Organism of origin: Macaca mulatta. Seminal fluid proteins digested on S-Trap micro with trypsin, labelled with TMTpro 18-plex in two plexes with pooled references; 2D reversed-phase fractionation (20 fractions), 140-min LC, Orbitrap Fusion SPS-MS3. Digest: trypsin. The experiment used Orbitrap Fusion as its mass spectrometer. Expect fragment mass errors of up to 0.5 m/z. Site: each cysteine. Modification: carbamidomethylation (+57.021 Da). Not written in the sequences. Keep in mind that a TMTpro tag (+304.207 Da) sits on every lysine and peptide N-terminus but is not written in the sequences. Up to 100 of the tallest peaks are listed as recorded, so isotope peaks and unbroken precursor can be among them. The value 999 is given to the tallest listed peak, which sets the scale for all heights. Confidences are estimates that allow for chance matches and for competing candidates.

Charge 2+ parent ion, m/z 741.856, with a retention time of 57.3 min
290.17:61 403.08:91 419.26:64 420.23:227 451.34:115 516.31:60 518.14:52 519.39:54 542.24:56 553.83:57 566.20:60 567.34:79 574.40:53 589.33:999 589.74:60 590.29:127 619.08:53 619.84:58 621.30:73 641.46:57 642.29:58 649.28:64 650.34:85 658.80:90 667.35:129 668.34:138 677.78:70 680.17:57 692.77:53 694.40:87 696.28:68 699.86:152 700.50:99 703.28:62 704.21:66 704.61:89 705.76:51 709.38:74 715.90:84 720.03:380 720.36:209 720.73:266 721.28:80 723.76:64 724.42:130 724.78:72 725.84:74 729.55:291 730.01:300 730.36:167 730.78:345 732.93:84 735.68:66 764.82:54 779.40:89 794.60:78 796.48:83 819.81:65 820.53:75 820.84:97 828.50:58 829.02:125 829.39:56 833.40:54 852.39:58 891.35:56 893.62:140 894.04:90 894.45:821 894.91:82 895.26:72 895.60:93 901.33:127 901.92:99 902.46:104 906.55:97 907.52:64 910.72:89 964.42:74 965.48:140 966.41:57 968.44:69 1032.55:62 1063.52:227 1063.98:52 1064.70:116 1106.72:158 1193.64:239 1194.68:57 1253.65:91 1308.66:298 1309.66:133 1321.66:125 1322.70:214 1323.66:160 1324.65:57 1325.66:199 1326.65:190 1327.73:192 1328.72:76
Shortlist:
1. DVMEDAVEDR: confident
Modifications: only the fixed ones; Elemental formula: C54[13C]7H100N14[15N]2O24S; Calculated monoisotopic mass: 1481.6993 Da; Backbone bonds with an ion: 9 of 9; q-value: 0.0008; Neutral mass: 1481.697 Da; Order not fixed by the main ion series: none
Peak labels: 290.17 y2, 419.26 y3, 420.23 b1, 519.39 b2, 589.33 y5, 650.34 b3, 732.93 prec-H2O(2+), 779.40 b4, 833.40 y7, 894.45 b5, 964.42 y8, 965.48 b6, 966.41 b6 13C, 1063.52 y9, 1193.64 b8, 1194.68 b8 13C, 1308.66 b9, 1309.66 b9 13C